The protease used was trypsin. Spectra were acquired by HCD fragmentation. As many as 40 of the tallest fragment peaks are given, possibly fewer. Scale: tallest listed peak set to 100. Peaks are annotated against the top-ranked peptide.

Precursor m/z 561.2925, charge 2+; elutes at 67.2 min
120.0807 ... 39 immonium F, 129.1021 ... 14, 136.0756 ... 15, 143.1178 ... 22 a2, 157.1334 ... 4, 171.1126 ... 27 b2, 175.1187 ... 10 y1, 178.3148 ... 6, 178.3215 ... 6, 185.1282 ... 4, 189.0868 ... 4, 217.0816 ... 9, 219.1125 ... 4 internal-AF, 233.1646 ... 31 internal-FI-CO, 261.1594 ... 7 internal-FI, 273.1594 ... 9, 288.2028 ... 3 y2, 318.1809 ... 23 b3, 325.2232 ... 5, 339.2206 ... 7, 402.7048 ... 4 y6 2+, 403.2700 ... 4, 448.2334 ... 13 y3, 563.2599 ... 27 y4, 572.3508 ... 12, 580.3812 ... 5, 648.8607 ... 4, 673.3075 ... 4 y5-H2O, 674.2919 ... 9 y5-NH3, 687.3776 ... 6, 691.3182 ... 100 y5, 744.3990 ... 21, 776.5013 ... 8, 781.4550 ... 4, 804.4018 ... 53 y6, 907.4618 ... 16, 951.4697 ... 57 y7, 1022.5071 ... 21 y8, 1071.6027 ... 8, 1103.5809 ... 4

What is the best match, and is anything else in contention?
1. VAFIQDC[+57.0215]LR [0.99]